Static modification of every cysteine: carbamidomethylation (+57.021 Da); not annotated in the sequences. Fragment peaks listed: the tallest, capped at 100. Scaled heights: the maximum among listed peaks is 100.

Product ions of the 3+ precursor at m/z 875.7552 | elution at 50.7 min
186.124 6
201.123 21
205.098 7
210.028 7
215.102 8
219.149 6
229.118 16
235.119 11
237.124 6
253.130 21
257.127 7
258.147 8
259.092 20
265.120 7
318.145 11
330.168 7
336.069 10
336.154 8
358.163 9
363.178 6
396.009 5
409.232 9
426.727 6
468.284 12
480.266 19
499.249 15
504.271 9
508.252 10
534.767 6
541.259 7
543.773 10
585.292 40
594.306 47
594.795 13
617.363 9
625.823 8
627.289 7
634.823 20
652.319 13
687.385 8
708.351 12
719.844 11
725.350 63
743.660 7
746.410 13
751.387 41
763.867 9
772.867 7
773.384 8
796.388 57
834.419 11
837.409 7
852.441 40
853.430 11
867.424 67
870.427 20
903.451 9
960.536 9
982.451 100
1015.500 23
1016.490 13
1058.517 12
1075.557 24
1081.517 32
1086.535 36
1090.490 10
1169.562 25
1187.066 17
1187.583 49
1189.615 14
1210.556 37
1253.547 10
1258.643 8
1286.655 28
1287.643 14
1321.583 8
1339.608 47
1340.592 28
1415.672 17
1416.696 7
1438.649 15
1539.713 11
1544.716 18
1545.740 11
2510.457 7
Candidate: SRGFGFVTYATVEEVDAAMNARPH, firm
PTMs: none
Formula: C115H173N33O36S
Calculated mass: 2624.2442 Da
Share of listed intensity explained: 77%
Bond coverage: 17 of 23
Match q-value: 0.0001
Measured neutral mass: 2624.244 Da
Residues the ladder does not order: S1-F6, P23-H24
Interpreted peaks:
| m/z | ion |
|---|---|
| 253.130 | y2 +PH |
| 409.232 | y3 +R |
| 480.266 | y4 +A |
| 594.306 | y5 +N |
| 725.350 | y6 +M |
| 363.178 | y6 2+ |
| 796.388 | y7 +A |
| 867.424 | y8 +A |
| 982.451 | y9 +D |
| 1081.517 | y10 +V |
| 541.259 | y10 2+ |
| 1210.556 | y11 +E |
| 1339.608 | y12 +E |
| 1438.649 | y13 +V |
| 719.844 | y13 2+ |
| 1539.713 | y14 +T |
| 652.319 | b6 |
| 751.387 | b7 +V |
| 852.441 | b8 +T |
| 426.727 | b8 2+ |
| 1015.500 | b9 +Y |
| 508.252 | b9 2+ |
| 1086.535 | b10 +A |
| 543.773 | b10 2+ |
| 1187.583 | b11 +T |
| 1286.655 | b12 +V |
| 1415.672 | b13 +E |
| 708.351 | b13 2+ |
| 1544.716 | b14 +E |
| 772.867 | b14 2+ |
| 1016.490 | b19 2+ |
| 1187.066 | b22 2+ +NAR |
| 235.119 | y2-H2O |
| 1321.583 | y12-H2O |
| 318.145 | b6-NH3 2+ |
| 834.419 | b8-H2O |
| 499.249 | b9-H2O 2+ |
| 534.767 | b10-H2O 2+ |
| 1169.562 | b11-H2O |
| 585.292 | b11-H2O 2+ |
| 634.823 | b12-H2O 2+ |
| 763.867 | b14-H2O 2+ |
| 201.123 | internal-VT |
| 205.098 | internal-GF |
| 215.102 | internal-VD |
| 229.118 | internal-VE |
| 237.124 | internal-TY-CO |
| 259.092 | internal-EE |
| 265.120 | internal-TY |
| 330.168 | internal-TVE |
| 336.154 | internal-TYA |
| 358.163 | internal-VEE |

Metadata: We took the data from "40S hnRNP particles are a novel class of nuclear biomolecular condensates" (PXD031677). The sample comes from Homo sapiens. Enzyme used for proteolysis: trypsin.